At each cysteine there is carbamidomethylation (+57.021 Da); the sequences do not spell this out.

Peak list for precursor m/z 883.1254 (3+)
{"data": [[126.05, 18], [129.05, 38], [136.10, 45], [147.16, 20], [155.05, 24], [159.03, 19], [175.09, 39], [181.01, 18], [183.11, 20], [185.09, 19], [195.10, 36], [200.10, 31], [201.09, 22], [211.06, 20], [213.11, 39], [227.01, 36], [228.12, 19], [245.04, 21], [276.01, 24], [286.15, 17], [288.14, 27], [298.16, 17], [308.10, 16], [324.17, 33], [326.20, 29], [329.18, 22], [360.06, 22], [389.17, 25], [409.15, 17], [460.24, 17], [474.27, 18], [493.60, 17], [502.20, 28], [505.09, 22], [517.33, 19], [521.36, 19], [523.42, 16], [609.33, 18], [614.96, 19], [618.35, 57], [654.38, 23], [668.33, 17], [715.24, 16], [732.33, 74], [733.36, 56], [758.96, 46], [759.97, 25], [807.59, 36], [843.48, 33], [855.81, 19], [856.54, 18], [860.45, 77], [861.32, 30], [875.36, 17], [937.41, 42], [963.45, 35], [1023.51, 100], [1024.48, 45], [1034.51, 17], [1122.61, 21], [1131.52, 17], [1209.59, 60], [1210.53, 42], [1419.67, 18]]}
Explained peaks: 175.09 (y_1 +R), 288.14 (y_2 +I), 389.17 (y_3 +T), 195.10 (y_3 2+), 460.24 (y_4 +A), 618.35 (y_6 +GT), 732.33 (y_7 +N), 860.45 (y_8 +Q), 1023.51 (y_9 +Y), 1122.61 (y_10 +V), 1209.59 (y_11 +S), 1419.67 (y_13 +PL), 758.96 (y_14 2+ +P), 807.59 (y_15 2+ +P), 855.81 (y_16 2+ +P), 200.10 (b_2 +AK), 329.18 (b_3 +E), 937.41 (b_9), 1034.51 (b_10 +P), 1131.52 (b_11 +P), 614.96 (b_12 2+ +P), 183.11 (b_2-NH3), 409.15 (b_4-NH3), 654.38 (b_6 or b_13-H2O 2+), 136.10 (imm. Y), 861.32 (y_8 isotope), 1024.48 (y_9 isotope), 1210.53 (y_11 isotope)
Proposed peptide: AKEPDIGPEPPPPLSVYQNGTATIR
Estimated confidence: 99%
Formula: C118H187N31O38
Intensity explained: 55%
Cleavages seen: 16 of 24
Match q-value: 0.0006
Protein: Caskin-1 (Caskin1, Q8VHK2)
Measured neutral mass: 2646.354 Da
Stretches of unproven order: A1-K2, P4-E9, P13-L14, G20-T21

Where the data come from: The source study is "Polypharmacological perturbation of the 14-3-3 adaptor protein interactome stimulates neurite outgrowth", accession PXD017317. The sample was sourced from Rattus norvegicus. Experimental condition: material: cortical neuron lysate; time: 7 days in vitro; extract: GST-14-3-3 epsilon pull-down. Proteolysis: trypsin. The data come from Orbitrap Fusion. Low-resolution MS/MS; allow 0.5 m/z on fragment masses.